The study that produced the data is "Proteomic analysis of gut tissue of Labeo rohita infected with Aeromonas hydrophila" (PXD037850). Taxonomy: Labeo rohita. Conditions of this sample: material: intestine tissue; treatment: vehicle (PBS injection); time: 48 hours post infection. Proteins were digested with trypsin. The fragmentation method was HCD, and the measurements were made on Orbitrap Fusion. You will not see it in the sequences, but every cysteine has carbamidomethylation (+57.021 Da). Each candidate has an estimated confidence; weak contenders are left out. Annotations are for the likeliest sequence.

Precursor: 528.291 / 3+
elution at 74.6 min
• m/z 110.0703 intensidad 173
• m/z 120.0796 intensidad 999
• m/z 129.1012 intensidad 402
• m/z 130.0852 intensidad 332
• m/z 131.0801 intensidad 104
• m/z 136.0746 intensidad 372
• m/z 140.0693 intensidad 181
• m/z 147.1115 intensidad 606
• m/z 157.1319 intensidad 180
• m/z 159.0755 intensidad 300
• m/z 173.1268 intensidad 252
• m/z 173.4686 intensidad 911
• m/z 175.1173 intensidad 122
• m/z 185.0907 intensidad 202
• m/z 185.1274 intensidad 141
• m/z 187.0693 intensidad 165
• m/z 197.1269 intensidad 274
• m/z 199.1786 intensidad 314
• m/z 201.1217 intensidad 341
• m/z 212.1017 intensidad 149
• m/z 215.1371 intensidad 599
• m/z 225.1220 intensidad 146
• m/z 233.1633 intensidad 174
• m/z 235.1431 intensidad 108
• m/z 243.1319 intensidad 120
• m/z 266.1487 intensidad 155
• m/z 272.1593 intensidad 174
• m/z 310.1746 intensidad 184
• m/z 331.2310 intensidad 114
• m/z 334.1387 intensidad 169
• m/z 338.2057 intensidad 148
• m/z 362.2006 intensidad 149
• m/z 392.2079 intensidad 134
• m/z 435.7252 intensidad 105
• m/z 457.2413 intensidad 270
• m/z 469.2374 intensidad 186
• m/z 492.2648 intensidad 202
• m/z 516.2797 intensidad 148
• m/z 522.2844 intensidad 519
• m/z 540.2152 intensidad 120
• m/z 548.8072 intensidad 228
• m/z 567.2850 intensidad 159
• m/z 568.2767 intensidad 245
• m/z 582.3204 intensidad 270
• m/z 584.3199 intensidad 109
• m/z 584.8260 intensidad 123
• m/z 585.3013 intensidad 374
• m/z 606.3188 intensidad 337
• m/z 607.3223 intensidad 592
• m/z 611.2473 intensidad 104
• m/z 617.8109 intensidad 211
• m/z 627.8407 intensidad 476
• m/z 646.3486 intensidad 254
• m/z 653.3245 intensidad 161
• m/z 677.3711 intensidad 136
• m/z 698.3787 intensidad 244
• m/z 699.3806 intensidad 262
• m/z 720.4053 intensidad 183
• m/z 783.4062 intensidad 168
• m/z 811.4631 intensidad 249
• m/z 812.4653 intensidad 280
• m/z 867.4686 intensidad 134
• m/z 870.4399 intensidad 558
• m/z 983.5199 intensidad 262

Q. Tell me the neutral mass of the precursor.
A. 1581.851 Da, the result of (m/z minus 1.00728) times 3.

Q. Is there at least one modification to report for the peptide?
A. Negative.

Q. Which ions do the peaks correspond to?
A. 110.0703 (immonium H), 129.1012 (y1-H2O), 130.0852 (y1-NH3), 147.1115 (y1), 212.1017 (b2-H2O), 272.1593 (internal SAL), 331.2310 (y3), 392.2079 (y6^2), 435.7252 (y7^2), 469.2374 (b5-H2O), 492.2648 (y8^2), 522.2844 (precursor-H2O^3), 540.2152 (internal SHWE), 548.8072 (y9^2), 582.3204 (b6-H2O), 584.3199 (y10^2), 584.8260 (y10^2+i), 617.8109 (b11-H2O^2), 627.8407 (y11^2), 646.3486 (y5), 653.3245 (b12-H2O^2), 677.3711 (y12^2), 783.4062 (y6), 870.4399 (y7), 983.5199 (y8)

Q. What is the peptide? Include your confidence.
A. QTVSALISHWEALK
P(correct): 0.99
Apparently also in the isolation window: ELLIQFYK, charge 2, m/z 527.30; its peaks: 243.1319 (b2), 310.1746 (y2), 457.2413 (y3), 585.3013 (y4), 698.3787 (y5), 811.4631 (y6)